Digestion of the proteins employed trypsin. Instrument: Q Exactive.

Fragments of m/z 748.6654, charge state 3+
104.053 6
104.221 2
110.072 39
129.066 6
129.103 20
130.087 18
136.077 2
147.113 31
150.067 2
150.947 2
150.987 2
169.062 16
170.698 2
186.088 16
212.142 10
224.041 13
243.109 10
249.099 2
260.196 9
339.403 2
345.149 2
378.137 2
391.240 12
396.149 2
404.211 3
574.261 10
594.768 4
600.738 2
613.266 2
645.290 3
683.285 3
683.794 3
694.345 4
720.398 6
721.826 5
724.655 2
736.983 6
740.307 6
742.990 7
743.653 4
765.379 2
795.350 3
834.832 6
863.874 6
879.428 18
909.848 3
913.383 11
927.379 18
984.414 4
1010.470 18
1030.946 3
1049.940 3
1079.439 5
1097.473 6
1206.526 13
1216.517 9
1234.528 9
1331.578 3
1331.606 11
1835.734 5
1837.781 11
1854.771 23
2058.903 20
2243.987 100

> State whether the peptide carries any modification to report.
None.

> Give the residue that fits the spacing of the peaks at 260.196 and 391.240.
Gap 131.044: methionine (M), residue mass 131.040.

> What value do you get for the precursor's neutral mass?
(m/z − 1.00728) × 3 = 2242.974 Da.

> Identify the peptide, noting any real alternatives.
GQGFQHEEPSHMNATSDMLK
Conf.: 0.99
Close rivals: none

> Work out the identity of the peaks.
[(104.053, "imm. M"), (110.072, "imm. H"), (129.103, "y1-18"), (130.087, "y1-17"), (147.113, "y1"), (169.062, "b2-17"), (186.088, "b2"), (243.109, "b3"), (260.196, "y2"), (391.240, "y3"), (396.149, "internal HEE"), (574.261, "y10^2+"), (683.285, "b12^2+"), (694.345, "y6"), (721.826, "y13-18^2+"), (740.307, "b13^2+"), (742.990, "parent-17^3+"), (765.379, "y7"), (795.350, "y14^2+"), (863.874, "y15^2+"), (879.428, "y8"), (913.383, "b8"), (927.379, "b17^2+"), (1010.470, "y9"), (1079.439, "b10-18"), (1097.473, "b10"), (1206.526, "a11"), (1216.517, "b11-18"), (1234.528, "b11"), (1331.606, "y12"), (1835.734, "b17-18"), (1837.781, "y16-17"), (2058.903, "y18"), (2243.987, "parent")]

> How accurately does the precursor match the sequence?
Theory gives m/z 748.6651; the error is then +0.4 ppm.

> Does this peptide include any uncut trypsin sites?
Zero.